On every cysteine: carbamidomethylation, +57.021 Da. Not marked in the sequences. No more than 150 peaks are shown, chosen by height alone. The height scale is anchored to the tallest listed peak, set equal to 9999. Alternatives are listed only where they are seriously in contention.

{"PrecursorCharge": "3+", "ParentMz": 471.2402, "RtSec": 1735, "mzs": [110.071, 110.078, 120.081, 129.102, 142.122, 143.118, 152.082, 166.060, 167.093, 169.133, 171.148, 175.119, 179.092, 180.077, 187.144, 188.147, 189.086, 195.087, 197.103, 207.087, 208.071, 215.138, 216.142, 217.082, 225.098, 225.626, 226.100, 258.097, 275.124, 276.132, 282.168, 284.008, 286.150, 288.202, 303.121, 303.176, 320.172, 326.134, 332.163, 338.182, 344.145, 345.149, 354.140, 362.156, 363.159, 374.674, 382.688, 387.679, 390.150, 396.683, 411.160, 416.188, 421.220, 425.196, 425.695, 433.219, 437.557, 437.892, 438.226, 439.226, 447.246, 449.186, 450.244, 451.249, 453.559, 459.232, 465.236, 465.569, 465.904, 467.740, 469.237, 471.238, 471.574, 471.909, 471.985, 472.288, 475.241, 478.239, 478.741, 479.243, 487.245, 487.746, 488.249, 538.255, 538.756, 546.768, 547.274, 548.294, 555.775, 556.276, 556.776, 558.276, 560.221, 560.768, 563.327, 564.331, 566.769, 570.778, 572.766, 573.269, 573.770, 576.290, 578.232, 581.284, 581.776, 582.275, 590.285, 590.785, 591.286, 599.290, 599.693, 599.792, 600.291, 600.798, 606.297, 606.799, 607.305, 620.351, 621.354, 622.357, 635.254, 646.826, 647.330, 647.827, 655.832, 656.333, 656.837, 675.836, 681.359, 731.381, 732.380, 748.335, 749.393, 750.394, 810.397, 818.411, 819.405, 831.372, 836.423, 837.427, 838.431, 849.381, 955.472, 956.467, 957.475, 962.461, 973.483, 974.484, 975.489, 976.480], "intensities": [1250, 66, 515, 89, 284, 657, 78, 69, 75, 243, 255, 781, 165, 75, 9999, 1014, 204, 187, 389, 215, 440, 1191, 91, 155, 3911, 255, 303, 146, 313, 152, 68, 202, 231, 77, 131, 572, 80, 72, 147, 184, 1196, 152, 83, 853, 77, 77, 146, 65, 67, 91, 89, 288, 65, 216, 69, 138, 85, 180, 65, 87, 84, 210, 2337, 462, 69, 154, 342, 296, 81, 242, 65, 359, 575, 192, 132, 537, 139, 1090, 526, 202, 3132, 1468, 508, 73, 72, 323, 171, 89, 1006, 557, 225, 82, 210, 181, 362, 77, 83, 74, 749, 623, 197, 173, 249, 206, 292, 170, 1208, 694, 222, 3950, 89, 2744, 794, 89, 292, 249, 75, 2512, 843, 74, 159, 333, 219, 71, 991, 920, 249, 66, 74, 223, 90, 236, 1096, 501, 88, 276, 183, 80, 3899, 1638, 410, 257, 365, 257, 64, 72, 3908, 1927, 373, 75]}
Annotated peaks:
mz,ion
187.14,a2
599.29,y10^2
225.10,int SH
973.48,y8
836.42,y7
487.25,y8^2
599.79,y10^2 13C
620.35,y5
450.24,y3
974.48,y8 13C
837.43,y7 13C
487.75,y8^2 13C
110.07,immonium H
590.29,y10-18^2
344.15,int SHH-18
215.14,b2
749.39,y6
478.24,y8-18^2
188.15,a2 13C
555.78,y9^2
655.83,y11^2
656.33,y11^2 13C
362.16,int SHH
621.35,y5 13C
600.29,y10^2 13C2
175.12,y1
590.79,y10-18^2 13C
471.57,prec^3 13C
303.18,y2
556.28,y9^2 13C
478.74,y8-18^2 13C
120.08,immonium F
488.25,y8^2 13C2
750.39,y6 13C
451.25,y3 13C
838.43,y7 13C2
197.10,int SH-28
975.49,y8 13C2
955.47,y8-18
563.33,y4
471.24,prec^3
465.24,prec-18^3
646.83,y11-18^2
546.77,y9-18^2
275.12,int HH
226.10,int SH 13C
465.57,prec-18^3 13C
416.19,b8-18^2
818.41,y7-18
849.38,b8
225.63,y3^2
656.84,y11^2 13C2
286.15,y2-17
556.78,y9^2 13C2
731.38,y6-18
591.29,y10-18^2 13C2
647.33,y11-18^2 13C
425.20,b8^2
207.09,int SH-18
449.19,int SHHS
189.09,int SE-28
479.24,y8-18^2 13C2
471.91,prec^3 13C2
338.18,int LSH
576.29,b5
547.27,y9-18^2 13C
217.08,int SE
276.13,int FQ
345.15,int SHH-18 13C
332.16,b6^2
475.24,int LSHH
433.22,y3-17
216.14,b2 13C
396.68,b7^2
732.38,y6-18 13C
600.80,y10^2 13C3
548.29,a5
411.16,int HSEG
439.23,b4
437.56,y11^3
354.14,int HSE
558.28,b5-18
465.90,prec-18^3 13C2
320.17,int LSH-18
831.37,b8-18
363.16,int SHH 13C
564.33,y4 13C
622.36,y5 13C2
962.46,b9
647.83,y11-18^2 13C2
425.70,b8^2 13C
282.17,y4^2
387.68,b7-18^2
421.22,b4-18
Top hit: TLSHHSEGLFQR, probability 99%
Calculated monoisotopic mass: 1410.7004 Da; Intensity explained: 88%; Backbone bonds with an ion: 11 of 11; From protein: Neuroligin-3 (NLGN3, Q9NZ94); Residues: 298-309; Measured neutral mass: 1410.699 Da; Residues the ladder does not order: none

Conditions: Sample source (organism): Homo sapiens. Fragmentation was carried out by HCD.